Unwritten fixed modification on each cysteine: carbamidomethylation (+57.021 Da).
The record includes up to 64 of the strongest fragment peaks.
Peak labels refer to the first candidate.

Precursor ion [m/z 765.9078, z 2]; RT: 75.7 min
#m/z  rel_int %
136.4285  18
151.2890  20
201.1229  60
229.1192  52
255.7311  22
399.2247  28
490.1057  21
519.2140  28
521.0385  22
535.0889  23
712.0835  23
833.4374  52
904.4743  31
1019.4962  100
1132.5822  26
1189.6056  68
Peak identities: 201.12: a2; 229.12: b2; 399.22: b4; 833.44: y7; 904.47: y8; 1019.50: y9; 1132.58: y10; 1189.61: y11
Assignment: DLLGLDASEVELTR (0.90)
Chemical formula: C65H111N17O25
Calculated monoisotopic mass: 1529.7937 Da
Precursor mass error: +4.8 ppm
Explained intensity: 70%
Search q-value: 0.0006
Protein: CCN family member 1 (Ccn1, P18406)
Observed mass: 1529.801 Da
Order not fixed by the main ion series: D1-L2, S8-R14

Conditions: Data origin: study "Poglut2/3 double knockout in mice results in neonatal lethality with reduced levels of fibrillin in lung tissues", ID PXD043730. Species: Mus musculus. The digest was prepared with trypsin. Data were collected with HCD fragmentation on Q Exactive.